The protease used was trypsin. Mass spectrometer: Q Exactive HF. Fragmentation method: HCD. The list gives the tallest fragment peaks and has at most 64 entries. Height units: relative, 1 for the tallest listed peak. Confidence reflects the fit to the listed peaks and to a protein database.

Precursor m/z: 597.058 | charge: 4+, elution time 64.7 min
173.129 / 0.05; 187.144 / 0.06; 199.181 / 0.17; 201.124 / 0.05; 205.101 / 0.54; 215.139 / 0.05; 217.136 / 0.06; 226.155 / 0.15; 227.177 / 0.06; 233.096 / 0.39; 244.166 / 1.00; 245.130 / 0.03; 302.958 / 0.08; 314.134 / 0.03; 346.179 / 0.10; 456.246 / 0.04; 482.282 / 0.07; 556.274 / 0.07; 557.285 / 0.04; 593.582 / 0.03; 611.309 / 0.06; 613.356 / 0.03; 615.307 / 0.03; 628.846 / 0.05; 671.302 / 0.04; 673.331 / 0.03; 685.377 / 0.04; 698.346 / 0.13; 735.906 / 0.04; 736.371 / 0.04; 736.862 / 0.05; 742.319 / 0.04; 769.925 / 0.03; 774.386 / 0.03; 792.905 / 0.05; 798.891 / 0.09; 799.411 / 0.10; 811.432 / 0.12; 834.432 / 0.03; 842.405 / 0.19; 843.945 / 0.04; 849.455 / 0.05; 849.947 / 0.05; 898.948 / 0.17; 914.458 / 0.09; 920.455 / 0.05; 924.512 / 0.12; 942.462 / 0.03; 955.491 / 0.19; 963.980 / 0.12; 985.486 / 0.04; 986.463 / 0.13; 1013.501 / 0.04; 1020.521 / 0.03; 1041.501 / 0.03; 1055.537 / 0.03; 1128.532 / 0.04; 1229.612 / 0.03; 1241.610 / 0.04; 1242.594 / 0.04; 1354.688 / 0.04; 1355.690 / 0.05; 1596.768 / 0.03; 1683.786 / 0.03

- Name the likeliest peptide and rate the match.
  #1 TMIISPERLDPFADGGKTPDPK (prob. 0.99)

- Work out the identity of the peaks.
  244.17 (y2), 456.25 (y4), 557.29 (y5), 685.38 (y6), 914.46 (y9), 985.49 (y10), 1229.61 (y12), 615.31 (y12++), 920.46 (y17++), 963.98 (y18++), 1020.52 (y19++), 233.10 (b2), 346.18 (b3), 736.37 (b13++), 226.16 (y2-H2O), 798.89 (y15-NH3++), 1683.79 (b16-NH3), 842.41 (b16-NH3++), 205.10 (a2), 173.13 (int IS-CO), 199.18 (int II-CO), 201.12 (int IS), 217.14 (int MI-CO), 227.18 (int II), 245.13 (int MI), 314.13 (int SPE), 611.31 (int PERLD)

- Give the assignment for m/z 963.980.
  m/z 963.980 = y18++; the last 18 residues (SPERLDPFADGGKTPDPK), charge 2+.

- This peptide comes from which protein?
  Splicing factor 3B subunit 1 (SF3B1, O75533), residues 125 to 146.

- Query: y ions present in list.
  y2, y4, y5, y6, y9, y10, y12, y17, y18 and y19.